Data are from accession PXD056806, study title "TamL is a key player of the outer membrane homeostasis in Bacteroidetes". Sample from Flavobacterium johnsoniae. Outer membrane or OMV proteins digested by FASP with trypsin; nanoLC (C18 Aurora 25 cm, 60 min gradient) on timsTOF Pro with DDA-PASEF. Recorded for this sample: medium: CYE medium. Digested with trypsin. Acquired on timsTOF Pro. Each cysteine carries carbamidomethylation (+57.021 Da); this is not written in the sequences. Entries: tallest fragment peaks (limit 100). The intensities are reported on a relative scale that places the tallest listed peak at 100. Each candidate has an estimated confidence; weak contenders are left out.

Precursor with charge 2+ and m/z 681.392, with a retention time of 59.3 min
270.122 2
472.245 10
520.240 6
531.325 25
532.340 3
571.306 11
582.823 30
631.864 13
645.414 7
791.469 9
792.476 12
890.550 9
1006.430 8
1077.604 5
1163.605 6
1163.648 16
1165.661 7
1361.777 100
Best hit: VVSADVFLKVER, fairly high, 90%
Modifications: none | Elemental formula: C62H104N16O18 | Calculated monoisotopic mass: 1360.7715 Da | Share of listed intensity explained: 69% | Backbone bonds with an ion: 5 of 11 | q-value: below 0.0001 | Order not shown by the fragments: S3-D5, F7-L8, K9-R12
Marked peaks: 472.245 [b(5)], 531.325 [y(4)], 571.306 [b(6)], 631.864 [y(11)++], 791.469 [y(6)], 890.550 [y(7)], 1163.648 [y(10)], 1361.777 [precursor]